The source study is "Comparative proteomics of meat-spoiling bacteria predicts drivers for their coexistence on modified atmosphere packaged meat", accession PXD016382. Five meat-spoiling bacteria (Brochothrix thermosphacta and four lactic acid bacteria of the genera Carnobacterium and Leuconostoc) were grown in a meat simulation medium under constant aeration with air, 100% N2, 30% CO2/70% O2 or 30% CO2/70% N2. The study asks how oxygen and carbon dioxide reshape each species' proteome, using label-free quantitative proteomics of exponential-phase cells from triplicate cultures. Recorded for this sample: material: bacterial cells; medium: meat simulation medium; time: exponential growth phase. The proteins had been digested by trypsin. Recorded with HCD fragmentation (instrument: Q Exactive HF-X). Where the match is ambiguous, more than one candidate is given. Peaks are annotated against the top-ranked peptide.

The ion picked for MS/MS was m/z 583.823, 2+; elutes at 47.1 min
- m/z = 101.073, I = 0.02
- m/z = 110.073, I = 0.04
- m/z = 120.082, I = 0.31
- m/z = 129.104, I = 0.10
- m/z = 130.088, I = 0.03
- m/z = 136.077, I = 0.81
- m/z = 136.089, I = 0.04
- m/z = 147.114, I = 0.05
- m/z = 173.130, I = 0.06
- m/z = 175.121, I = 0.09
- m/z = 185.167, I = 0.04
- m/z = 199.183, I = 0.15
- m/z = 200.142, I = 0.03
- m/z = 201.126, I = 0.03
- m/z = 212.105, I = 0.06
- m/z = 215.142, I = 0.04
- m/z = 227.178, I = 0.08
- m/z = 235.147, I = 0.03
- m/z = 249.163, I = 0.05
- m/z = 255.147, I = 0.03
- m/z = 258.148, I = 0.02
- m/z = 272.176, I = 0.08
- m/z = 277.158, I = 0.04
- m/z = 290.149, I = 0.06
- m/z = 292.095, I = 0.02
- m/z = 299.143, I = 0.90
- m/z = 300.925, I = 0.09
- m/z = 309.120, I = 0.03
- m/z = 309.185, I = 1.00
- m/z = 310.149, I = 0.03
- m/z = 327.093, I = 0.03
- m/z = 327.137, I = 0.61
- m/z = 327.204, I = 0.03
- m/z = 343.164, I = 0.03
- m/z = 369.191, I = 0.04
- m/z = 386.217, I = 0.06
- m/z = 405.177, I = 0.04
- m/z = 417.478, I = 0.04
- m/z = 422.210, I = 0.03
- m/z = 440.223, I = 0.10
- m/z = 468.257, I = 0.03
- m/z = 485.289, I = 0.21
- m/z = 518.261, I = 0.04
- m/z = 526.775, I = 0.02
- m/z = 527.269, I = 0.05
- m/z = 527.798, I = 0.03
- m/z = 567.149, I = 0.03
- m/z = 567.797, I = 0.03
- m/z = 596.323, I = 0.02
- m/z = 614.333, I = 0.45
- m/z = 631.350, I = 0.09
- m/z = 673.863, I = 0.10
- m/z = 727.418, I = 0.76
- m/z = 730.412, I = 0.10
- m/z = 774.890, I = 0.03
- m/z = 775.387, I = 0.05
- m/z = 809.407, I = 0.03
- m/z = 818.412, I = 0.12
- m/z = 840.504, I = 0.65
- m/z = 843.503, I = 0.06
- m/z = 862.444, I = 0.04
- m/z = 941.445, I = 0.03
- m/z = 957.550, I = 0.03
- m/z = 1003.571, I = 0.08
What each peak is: 136.08: immonium Y; 175.12: y1; 199.18: internal II-CO; 212.11: internal NP; 227.18: internal II; 249.16: internal YI-CO; 255.15: y2-NH3; 272.18: y2; 277.16: internal YI; 299.14: a2; 327.14: b2; 343.16: internal EVN; 369.19: y3-NH3; 386.22: y3; 422.21: b3-H2O; 440.22: b3; 468.26: y4-NH3; 485.29: y4; 596.32: y5-H2O; 614.33: y5; 727.42: y6; 840.50: y7; 1003.57: y8
Top candidate: YYIIEVNPR
P(correct): 0.99
Other candidates: none close
Share of listed intensity explained: 63% | Cleavages seen: 8 of 8 | Neutral mass: 1165.631 Da | Order taken from the database: none